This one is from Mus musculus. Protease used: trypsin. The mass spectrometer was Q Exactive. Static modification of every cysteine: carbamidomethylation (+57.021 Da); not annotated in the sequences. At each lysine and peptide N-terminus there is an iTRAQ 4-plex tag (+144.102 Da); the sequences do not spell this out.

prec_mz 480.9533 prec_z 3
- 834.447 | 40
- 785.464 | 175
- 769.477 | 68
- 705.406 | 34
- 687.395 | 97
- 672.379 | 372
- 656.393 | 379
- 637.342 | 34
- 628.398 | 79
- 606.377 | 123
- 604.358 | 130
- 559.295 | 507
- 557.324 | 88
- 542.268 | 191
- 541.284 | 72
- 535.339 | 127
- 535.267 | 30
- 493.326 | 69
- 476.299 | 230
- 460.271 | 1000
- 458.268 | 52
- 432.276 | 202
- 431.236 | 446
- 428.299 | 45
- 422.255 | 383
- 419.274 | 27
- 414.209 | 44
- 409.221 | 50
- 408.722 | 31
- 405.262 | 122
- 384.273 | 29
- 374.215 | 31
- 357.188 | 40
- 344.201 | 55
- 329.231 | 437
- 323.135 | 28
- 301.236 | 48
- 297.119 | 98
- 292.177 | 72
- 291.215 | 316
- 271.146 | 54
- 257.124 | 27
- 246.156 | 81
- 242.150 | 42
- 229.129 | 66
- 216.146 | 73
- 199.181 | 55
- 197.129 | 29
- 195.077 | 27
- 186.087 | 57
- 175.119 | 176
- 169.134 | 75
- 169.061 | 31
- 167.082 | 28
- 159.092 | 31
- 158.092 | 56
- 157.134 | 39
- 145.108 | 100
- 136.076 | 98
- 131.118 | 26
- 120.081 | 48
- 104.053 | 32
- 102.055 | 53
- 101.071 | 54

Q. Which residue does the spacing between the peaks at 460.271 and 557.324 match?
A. The gap is 97.053, which matches proline (P), residue mass 97.053.

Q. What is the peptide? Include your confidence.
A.
* ALMPVLLQGQAR, very high

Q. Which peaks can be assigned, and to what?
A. 175.119 [y1], 246.156 [y2], 374.215 [y3], 431.236 [y4], 559.295 [y5], 672.379 [y6], 785.464 [y7], 216.146 [b1], 329.231 [b2], 460.271 [b3], 557.324 [b4], 656.393 [b5], 769.477 [b6], 158.092 [y1-NH3], 229.129 [y2-NH3], 357.188 [y3-NH3], 414.209 [y4-NH3], 542.268 [y5-NH3], 301.236 [a2], 432.276 [a3], 628.398 [a5], 169.134 [PV-CO internal], 186.087 [QG internal], 197.129 [PV internal], 242.150 [LQ internal], 257.124 [GQA internal], 101.071 [immonium Q], 104.053 [immonium M], 145.108 [cleaved tag]

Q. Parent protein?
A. Phosphatidylserine lipase ABHD16A (Abhd16a, Q9Z1Q2), residues 232 to 243.

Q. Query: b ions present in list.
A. b1, b2, b3, b4, b5 and b6.

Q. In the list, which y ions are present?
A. y1, y2, y3, y4, y5, y6 and y7.